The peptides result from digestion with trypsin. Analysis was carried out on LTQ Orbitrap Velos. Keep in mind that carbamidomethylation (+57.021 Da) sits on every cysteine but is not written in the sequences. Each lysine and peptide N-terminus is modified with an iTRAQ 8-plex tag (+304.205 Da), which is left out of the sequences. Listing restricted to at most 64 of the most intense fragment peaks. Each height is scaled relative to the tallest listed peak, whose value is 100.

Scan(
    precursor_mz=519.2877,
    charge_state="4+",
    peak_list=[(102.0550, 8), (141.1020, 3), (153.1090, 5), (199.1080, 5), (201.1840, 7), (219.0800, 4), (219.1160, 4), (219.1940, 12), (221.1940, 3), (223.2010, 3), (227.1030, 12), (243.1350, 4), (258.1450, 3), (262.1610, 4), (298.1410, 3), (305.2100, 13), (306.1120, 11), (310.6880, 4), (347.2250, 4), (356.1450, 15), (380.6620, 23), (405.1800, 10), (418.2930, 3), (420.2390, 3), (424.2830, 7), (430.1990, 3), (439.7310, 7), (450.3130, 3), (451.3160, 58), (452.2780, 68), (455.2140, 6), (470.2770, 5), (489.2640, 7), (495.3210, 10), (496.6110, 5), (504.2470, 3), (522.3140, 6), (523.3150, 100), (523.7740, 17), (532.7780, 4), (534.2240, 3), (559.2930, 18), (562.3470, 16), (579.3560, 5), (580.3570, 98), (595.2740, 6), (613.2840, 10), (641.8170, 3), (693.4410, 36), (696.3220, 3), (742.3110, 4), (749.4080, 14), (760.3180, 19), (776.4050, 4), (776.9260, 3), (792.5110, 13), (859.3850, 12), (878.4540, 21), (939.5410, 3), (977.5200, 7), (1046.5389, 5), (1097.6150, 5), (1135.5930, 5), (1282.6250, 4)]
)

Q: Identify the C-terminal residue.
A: Lysine, i.e. K.

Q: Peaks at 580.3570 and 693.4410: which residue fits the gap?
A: The separation is 113.0840, consistent with leucine or isoleucine (L/I) at residue mass 113.0841.

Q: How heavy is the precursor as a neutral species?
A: By the relation M = (m/z − 1.00728) × 4, M is 2073.122 Da.

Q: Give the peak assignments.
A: 451.3160: y_1 +K | 580.3570: y_2 +Q(+0.98) | 693.4410: y_3 +L | 347.2250: y_3(2+) | 792.5110: y_4 +V | 939.5410: y_5 +M(+15.99) | 470.2770: y_5(2+) | 1097.6150: y_7 +SA | 776.4050: y_11(2+) | 452.2780: b_1 +F | 523.3150: b_2 +A | 749.4080: b_4 +PE | 878.4540: b_5 +E | 977.5200: b_6 +V | 1135.5930: b_8 +SA | 1282.6250: b_9 +M(+15.99) | 562.3470: y_2-18 | 1046.5389: b_7-18 | 424.2830: a_1 | 495.3210: a_2 | 199.1080: PE-28 internal | 219.0800: AM(+15.99) internal | 227.1030: PE internal | 243.1350: LQ(+0.98) internal | 258.1450: VSA internal | 298.1410: APE internal | 306.1120: SAM(+15.99) internal | 356.1450: PEE internal | 405.1800: VSAM(+15.99) internal | 455.2140: PEEV internal | 613.2840: PEEVSA internal | 102.0550: Imm-E | 305.2100: intact tag

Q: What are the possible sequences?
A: FAPEEVSAM(+15.99)VLQ(+0.98)K
Confidence in the match: 99%

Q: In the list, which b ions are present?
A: b1, b2, b4, b5, b6, b8 and b9.

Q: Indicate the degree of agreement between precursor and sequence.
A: That is an error of -2.9 ppm, since the calculated m/z is 519.2892.

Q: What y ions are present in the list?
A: y1, y2, y3, y4, y5, y7 and y11.

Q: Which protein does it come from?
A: ER luminal binding protein (BiP, B7FUB7), residues 142 to 154.